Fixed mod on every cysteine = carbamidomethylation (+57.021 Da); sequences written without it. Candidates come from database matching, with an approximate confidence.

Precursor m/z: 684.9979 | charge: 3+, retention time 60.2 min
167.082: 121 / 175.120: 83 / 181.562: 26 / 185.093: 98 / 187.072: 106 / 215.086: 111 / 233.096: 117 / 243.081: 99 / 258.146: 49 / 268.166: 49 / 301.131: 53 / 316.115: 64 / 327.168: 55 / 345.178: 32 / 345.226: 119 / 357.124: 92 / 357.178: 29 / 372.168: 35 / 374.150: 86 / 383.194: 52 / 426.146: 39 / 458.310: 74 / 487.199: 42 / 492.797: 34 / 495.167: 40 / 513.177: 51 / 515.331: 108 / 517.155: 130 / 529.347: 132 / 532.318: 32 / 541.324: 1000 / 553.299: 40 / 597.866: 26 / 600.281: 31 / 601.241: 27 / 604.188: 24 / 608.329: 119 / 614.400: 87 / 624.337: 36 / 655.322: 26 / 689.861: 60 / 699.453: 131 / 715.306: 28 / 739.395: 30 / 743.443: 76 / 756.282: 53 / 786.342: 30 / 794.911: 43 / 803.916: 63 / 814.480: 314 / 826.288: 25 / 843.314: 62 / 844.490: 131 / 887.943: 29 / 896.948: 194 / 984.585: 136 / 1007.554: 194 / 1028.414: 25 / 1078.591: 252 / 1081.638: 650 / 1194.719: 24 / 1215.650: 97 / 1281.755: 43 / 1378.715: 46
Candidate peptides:
#1 EMGEEVYHAYTEVK[+42.0106]AVR (prob. 0.99)
Elemental formula: C90H137N23O30S | Monoisotopic mass: 2051.9622 Da | Cleavages seen: 13 of 16 | Protein match: Magnesium-activated aldehyde dehydrogenase, cytosolic (ALD6, P54115) | Protein positions: 481-497 | Species: Saccharomyces cerevisiae | Precursor neutral mass: 2051.972 Da | Order taken from the database: E1-M2, G3-E4, A15-V16
Peak annotations:
167.082: 121 ? / 175.120: 83 y1 / 181.562: 26 ? / 185.093: 98 ? / 187.072: 106 ? / 215.086: 111 ? / 233.096: 117 a2 / 243.081: 99 b2-H2O / 258.146: 49 ? / 268.166: 49 ? / 301.131: 53 ? / 316.115: 64 int. GEE / 327.168: 55 ? / 345.178: 32 ? / 345.226: 119 y3 / 357.124: 92 ? / 357.178: 29 ? / 372.168: 35 int. YHA / 374.150: 86 ? / 383.194: 52 ? / 426.146: 39 ? / 458.310: 74 ? / 487.199: 42 ? / 492.797: 34 ? / 495.167: 40 ? / 513.177: 51 ? / 515.331: 108 y4 / 517.155: 130 ? / 529.347: 132 ? / 532.318: 32 ? / 541.324: 1000 ? / 553.299: 40 ? / 597.866: 26 ? / 600.281: 31 ? / 601.241: 27 ? / 604.188: 24 ? / 608.329: 119 y10++ / 614.400: 87 y5 / 624.337: 36 ? / 655.322: 26 ? / 689.861: 60 y11++ / 699.453: 131 ? / 715.306: 28 ? / 739.395: 30 y12++ / 743.443: 76 y6 / 756.282: 53 ? / 786.342: 30 ? / 794.911: 43 y13-H2O++ / 803.916: 63 y13++ / 814.480: 314 ? / 826.288: 25 ? / 843.314: 62 ? / 844.490: 131 y7 / 887.943: 29 y15-H2O++ / 896.948: 194 y15++ / 984.585: 136 ? / 1007.554: 194 y8 / 1028.414: 25 b9-H2O / 1078.591: 252 y9 / 1081.638: 650 ? / 1194.719: 24 ? / 1215.650: 97 y10 / 1281.755: 43 ? / 1378.715: 46 y11

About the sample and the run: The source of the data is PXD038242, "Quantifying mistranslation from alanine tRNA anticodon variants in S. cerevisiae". The sample comes from Saccharomyces cerevisiae. The study measures how much alanine is wrongly incorporated into yeast proteins when cells express one of 57 alanine tRNAs with altered anticodons. Each strain carries a single-copy plasmid with one tRNA variant under doxycycline induction, and the proteome is analysed by LC-MS/MS to detect substitutions of the codon-specified amino acid by alanine. Experimental condition: material: cells; medium: medium lacking leucine and uracil. The digesting enzyme was trypsin. For these measurements the instrument was Orbitrap Eclipse and fragmentation was done by HCD.